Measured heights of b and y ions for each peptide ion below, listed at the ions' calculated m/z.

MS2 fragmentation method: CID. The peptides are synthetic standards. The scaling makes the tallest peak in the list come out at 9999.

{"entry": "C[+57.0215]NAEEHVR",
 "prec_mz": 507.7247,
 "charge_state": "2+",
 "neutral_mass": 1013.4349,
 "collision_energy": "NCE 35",
 "peak_list": [[740.369,9999,"y6+"],[427.709,9970,"y7++"],[275.081,6249,"b2+"],[475.161,6244,"b4+"],[540.289,6010,"y4+"],[669.331,5654,"y5+"],[741.262,4465,"b6+"],[346.118,4145,"b3+"],[411.246,4072,"y3+"],[274.187,3896,"y2+"],[175.119,3471,"y1+"],[840.331,2446,"b7+"],[371.135,1850,"b6++"],[604.203,1733,"b5+"],[854.411,586,"y7+"],[335.169,485,"y5++"]]}

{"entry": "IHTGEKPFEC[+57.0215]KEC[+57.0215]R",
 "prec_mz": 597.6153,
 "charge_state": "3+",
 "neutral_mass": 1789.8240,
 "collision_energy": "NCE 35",
 "peak_list": [[770.848,9999,"y12++"],[251.150,2228,"b2+"],[720.324,2185,"y11++"],[335.150,938,"y2+"],[627.292,716,"y9++"],[563.244,542,"y8++"],[376.663,523,"y5++"],[538.262,431,"b5+"],[752.318,395,"y5+"],[352.198,342,"b3+"],[1125.482,328,"y8+"],[464.192,318,"y3+"],[520.264,274,"b9++"],[728.848,272,"b12++"],[839.377,232,"y13++"],[808.863,194,"b13++"],[1039.521,176,"b9+"],[881.360,165,"y6+"],[664.327,134,"b11++"],[691.813,120,"y10++"],[666.357,113,"b6+"],[409.219,71,"b4+"],[441.184,69,"y6++"],[175.119,69,"y1+"],[910.478,67,"b8+"],[514.718,60,"y7++"],[1028.429,40,"y7+"],[382.208,31,"b7++"],[296.647,29,"y4++"],[205.113,26,"b4++"],[333.682,26,"b6++"],[232.600,13,"y3++"],[269.635,11,"b5++"],[176.603,8,"b3++"]]}

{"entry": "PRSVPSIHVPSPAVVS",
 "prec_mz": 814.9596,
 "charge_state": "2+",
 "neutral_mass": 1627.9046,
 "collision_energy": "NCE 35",
 "peak_list": [[973.558,9999,"b9+"],[762.438,9091,"b15++"],[712.904,7909,"b14++"],[656.361,4045,"y7+"],[874.489,1454,"b8+"],[755.430,1120,"y8+"],[737.430,1092,"b7+"],[472.277,1013,"y5+"],[1189.658,823,"y12+"],[892.489,766,"y9+"],[440.262,592,"b4+"],[1157.643,482,"b11+"],[487.283,254,"b9++"],[579.325,203,"b11++"],[766.433,188,"y15++"],[1070.611,186,"b10+"],[624.346,165,"b6+"],[341.193,161,"b3+"],[437.748,156,"b8++"],[535.809,150,"b10++"],[1375.758,141,"y14+"],[1005.573,106,"y10+"],[627.851,106,"b12++"],[254.161,92,"b2+"],[537.314,86,"b5+"],[1288.726,84,"y13+"],[559.309,84,"y6+"],[688.383,84,"y14++"],[1092.605,74,"y11+"],[595.332,74,"y12++"],[1424.801,62,"b14+"],[663.370,60,"b13++"],[1325.732,51,"b13+"],[1254.695,43,"b12+"],[375.224,39,"y4+"],[503.290,25,"y10++"],[1531.859,21,"y15+"],[304.187,13,"y3+"]]}

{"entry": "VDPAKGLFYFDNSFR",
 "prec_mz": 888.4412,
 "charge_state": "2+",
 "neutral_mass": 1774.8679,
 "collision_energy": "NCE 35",
 "peak_list": [[781.394,9999,"y13++"],[1265.595,1440,"y10+"],[1095.489,878,"y8+"],[697.349,687,"y11++"],[948.421,613,"y7+"],[523.262,527,"y4+"],[785.358,377,"y6+"],[681.393,305,"b7+"],[1253.620,215,"b11+"],[1208.573,202,"y9+"],[828.461,197,"b8+"],[838.907,175,"y14++"],[638.289,161,"y5+"],[991.525,105,"b9+"],[1393.690,91,"y11+"],[383.193,68,"b4+"],[732.867,52,"y12++"],[511.287,48,"b5+"],[1367.663,44,"b12+"],[1138.593,43,"b10+"],[568.309,38,"b6+"],[801.385,35,"b14++"],[409.219,28,"y3+"],[1601.763,26,"b14+"],[1561.780,20,"y13+"],[627.314,19,"b11++"],[1464.727,17,"y12+"],[322.187,17,"y2+"],[496.266,14,"b9++"],[727.851,14,"b13++"],[312.155,13,"b3+"],[548.248,13,"y8++"],[684.335,12,"b12++"],[633.301,11,"y10++"],[1454.695,6,"b13+"],[569.800,2,"b10++"],[341.200,2,"b7++"]]}